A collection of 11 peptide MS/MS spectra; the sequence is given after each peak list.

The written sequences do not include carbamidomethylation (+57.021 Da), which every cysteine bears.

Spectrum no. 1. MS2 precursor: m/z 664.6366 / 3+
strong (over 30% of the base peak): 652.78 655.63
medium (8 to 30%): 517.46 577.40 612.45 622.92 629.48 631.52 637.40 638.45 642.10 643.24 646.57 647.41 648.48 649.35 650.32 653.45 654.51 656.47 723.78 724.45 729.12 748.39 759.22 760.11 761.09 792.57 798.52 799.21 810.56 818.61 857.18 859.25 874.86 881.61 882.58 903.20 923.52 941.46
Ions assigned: 577.40 y5; 724.45 y6; 941.46 y8; 622.92 y11^2+; 729.12 y13^2+; 810.56 y14^2+; 649.35 b6; 748.39 b7; 923.52 b17^2+ or y8-H2O
Suggested sequence: DGAEYIVDSTGCFTTLDK, high
Elemental formula: C85H130N20O33S
Residues whose order the peaks leave open: D1-E4, D8-T10, G11-C12, T14-K18

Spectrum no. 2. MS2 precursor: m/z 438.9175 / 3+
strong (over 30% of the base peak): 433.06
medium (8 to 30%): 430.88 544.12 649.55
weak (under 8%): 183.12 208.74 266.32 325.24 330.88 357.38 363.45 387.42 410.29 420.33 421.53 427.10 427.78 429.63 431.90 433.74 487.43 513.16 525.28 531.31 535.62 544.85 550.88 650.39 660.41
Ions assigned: 387.42 y6^2+; 430.88 y7^2+; 487.43 y8^2+; 544.12 y9^2+; 363.45 y9^3+; 433.06 p-H2O^3+
Suggested sequence: QVNLSLEDLKR, very high
Elemental formula: C56H99N17O19
Residues whose order the peaks leave open: Q1-V2, L6-R11

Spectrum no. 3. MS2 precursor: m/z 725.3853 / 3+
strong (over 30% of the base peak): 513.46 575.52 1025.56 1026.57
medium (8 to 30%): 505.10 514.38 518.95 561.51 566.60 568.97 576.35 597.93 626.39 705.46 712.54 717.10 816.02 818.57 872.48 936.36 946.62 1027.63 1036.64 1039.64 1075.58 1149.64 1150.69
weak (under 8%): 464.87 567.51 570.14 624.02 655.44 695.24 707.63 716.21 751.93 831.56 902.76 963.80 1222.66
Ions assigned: 831.56 y8; 464.87 y9^2+; 1025.56 y10; 513.46 y10^2+; 1036.64 b9; 518.95 b9^2+; 1149.64 b10; 575.52 b10^2+; 624.02 b11^2+; 566.60 b10-H2O^2+; 1026.57 y10 iso1; 1150.69 b10 iso1
Suggested sequence: SRPYLFSNALPPPVVACASK, high
Elemental formula: C99H156N26O27S
Residues whose order the peaks leave open: S1-A9, P13-K20

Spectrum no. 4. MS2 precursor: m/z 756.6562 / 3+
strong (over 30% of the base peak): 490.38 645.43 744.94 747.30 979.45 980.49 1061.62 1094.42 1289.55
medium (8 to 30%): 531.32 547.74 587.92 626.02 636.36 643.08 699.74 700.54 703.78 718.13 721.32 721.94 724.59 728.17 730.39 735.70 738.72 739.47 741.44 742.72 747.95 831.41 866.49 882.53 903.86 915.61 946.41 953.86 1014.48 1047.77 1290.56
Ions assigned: 882.53 y7; 979.45 y8; 490.38 y8^2+; 1094.42 y9; 547.74 y9^2+; 1047.77 y18^2+; 831.41 b8; 946.41 b9; 531.32 b10^2+; 587.92 b11^2+; 1289.55 b12; 645.43 b12^2+; 1061.62 b19^2+; 636.36 b12-H2O^2+; 980.49 y8 iso1; 1290.56 b12 iso1
Suggested sequence: SSHGYADIDDLDPDDYENVK, high
Elemental formula: C96H138N24O40
Residues whose order the peaks leave open: H3-I8, D14-V19

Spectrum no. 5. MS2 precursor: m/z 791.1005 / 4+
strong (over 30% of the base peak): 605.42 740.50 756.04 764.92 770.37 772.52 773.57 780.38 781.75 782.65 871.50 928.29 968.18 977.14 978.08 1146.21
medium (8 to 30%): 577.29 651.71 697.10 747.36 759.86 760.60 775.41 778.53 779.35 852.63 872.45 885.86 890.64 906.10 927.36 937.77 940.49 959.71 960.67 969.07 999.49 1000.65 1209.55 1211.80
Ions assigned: 577.29 y5; 740.50 y6; 871.50 y7; 999.49 y8; 1209.55 y10; 960.67 y16^2+; 927.36 b15^2+; 977.14 b16^2+; 1146.21 b19^2+; 1211.80 b20^2+; 968.18 b16-H2O^2+; 605.42 y10^2+ or b5-NH3; 872.45 y7 iso1; 1000.65 y8 iso1
Suggested sequence: YSQKDDLDYNGYNYNVPLQMYDNNSK, high
Elemental formula: C138H197N35O49S
Residues whose order the peaks leave open: Y1-N10, G11-N15, P17-L18, D22-K26

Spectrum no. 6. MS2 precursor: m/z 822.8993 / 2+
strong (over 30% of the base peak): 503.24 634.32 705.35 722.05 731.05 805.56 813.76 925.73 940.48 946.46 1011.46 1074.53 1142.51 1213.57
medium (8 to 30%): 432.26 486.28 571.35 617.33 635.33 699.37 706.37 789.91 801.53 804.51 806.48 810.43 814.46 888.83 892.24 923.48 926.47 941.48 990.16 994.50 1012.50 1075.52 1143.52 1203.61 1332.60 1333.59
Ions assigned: 432.26 y4; 503.24 y5; 634.32 y6; 705.35 y7; 946.46 y9; 1074.53 y10; 1203.61 y11; 1332.60 y12; 731.05 y13^2+; 571.35 b5; 699.37 b6; 940.48 b8; 1011.46 b9; 1142.51 b10; 1213.57 b11; 486.28 y5-NH3; 617.33 y6-NH3; 810.43 b7-NH3; 923.48 b8-NH3; 994.50 b9-NH3; 813.76 p-H2O^2+; 635.33 y6 iso1; 706.37 y7 iso1; 941.48 b8 iso1; 1012.50 b9 iso1; 1075.52 y10 iso1; 1143.52 b10 iso1; 1333.59 y12 iso1
Suggested sequence: ALQEEQQLAMANGNK, high
Elemental formula: C67H113N21O25S
Residues whose order the peaks leave open: A1-L2, Q7-L8, N12-K15

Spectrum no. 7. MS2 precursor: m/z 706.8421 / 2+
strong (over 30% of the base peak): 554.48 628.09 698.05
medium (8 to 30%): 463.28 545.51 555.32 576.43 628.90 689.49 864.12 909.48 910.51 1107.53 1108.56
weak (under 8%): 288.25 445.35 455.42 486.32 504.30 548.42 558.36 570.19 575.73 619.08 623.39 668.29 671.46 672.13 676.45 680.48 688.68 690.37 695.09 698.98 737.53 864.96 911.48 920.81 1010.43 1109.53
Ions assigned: 570.19 y4; 909.48 y7; 455.42 y7^2+; 1010.43 y8; 1107.53 y9; 554.48 y9^2+; 628.09 y10^2+; 671.46 y11^2+; 504.30 b5; 545.51 y9-H2O^2+; 288.25 b3-H2O; 486.32 b5-H2O; 698.05 p-H2O^2+; 910.51 y7 iso1; 1108.56 y9 iso1
Suggested sequence: ASFPTPLEM[Oxidation]FEK, very high
Elemental formula: C65H97N13O20S
Residues whose order the peaks leave open: P6-E8, M9-K12

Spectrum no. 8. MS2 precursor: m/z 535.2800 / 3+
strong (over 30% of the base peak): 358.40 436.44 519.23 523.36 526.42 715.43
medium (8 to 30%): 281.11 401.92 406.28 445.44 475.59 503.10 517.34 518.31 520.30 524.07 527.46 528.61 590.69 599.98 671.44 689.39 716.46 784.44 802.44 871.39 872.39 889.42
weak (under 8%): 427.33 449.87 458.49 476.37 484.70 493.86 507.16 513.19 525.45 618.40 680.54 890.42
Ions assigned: 406.28 y3; 519.23 y4; 715.43 y6; 358.40 y6^2+; 458.49 y8^2+; 689.39 b6; 889.42 b8; 445.44 b8^2+; 599.98 b11^2+; 671.44 b6-H2O; 871.39 b8-H2O; 436.44 b8-H2O^2+; 401.92 y7^2+ or b7^2+; 784.44 b7-H2O or y7-H2O; 802.44 y7 or b7; 520.30 y4 iso1; 716.46 y6 iso1; 872.39 b8-H2O iso1; 890.42 b8 iso1
Suggested sequence: EGFHFALSPVLVCK, very high
Elemental formula: C75H114N18O19S
Residues whose order the peaks leave open: E1-A6, L7-S8, P9-V10, V12-K14

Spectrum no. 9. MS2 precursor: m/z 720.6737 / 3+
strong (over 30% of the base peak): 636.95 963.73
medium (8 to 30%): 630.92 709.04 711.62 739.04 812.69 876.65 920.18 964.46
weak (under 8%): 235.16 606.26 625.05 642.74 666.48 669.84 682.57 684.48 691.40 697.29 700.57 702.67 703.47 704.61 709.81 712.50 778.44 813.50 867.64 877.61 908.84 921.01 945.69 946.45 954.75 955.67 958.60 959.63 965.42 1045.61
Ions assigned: 625.05 y11^2+; 682.57 y12^2+; 739.04 y13^2+; 812.69 y14^2+; 920.18 y16^2+; 963.73 y17^2+; 235.16 b2; 684.48 b6; 636.95 y17-H2O^3+; 876.65 y15^2+ or b16^2+
Suggested sequence: AYSSQFLDTVDAHNMAVYK, high
Elemental formula: C96H142N24O31S
Residues whose order the peaks leave open: A1-Y2, S4-Q5, T9-K19

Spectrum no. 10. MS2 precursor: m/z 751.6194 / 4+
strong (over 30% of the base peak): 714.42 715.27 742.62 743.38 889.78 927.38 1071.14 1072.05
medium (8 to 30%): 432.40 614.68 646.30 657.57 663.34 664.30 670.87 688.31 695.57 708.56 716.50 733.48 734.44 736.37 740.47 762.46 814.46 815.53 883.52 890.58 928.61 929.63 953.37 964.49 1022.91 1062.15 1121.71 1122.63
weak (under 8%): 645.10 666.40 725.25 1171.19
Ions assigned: 1022.91 y18^2+; 1071.14 y19^2+; 714.42 y19^3+; 1121.71 y20^2+; 1171.19 y21^2+; 889.78 y24^3+; 927.38 y25^3+; 663.34 b6; 762.46 b7; 432.40 b8^2+; 814.46 b15^2+; 953.37 b26^3+; 688.31 y6-NH3; 1062.15 y19-H2O^2+; 645.10 b6-H2O; 734.44 a7; 664.30 b6 iso1
Suggested sequence: HSLPVEVTPSDSHQLMNIQGQDRETGK, high
Elemental formula: C125H203N39O45S
Residues whose order the peaks leave open: H1-S2, P4-E6, S10-L15, M16-G26

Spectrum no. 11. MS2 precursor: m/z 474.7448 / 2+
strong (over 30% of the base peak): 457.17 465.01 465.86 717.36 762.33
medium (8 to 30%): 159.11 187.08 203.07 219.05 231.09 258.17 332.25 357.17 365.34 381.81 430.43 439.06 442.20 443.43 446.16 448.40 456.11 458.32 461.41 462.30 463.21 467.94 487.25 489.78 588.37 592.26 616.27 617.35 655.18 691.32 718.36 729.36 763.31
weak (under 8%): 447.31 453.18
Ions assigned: 332.25 y3; 463.21 y4; 592.26 y5; 691.32 y6; 762.33 y7; 381.81 y7^2+; 187.08 b2; 258.17 b3; 357.17 b4; 446.16 y4-NH3; 159.11 a2; 465.86 p-H2O^2+; 763.31 y7 iso1
Suggested sequence: SVAVEMGQK, very high
Elemental formula: C39H69N11O14S
Residues whose order the peaks leave open: S1-V2, G7-K9

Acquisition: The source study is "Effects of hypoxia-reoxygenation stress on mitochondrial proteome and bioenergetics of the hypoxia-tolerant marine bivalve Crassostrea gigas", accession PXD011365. The sample analysed here came from Magallana gigas. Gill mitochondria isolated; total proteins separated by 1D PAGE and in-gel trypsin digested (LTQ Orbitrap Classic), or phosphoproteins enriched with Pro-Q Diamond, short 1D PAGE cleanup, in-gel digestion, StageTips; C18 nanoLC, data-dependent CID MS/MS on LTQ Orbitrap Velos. Protein digestion was performed with trypsin. Fragments were measured at unit resolution, so match them within 0.5 m/z.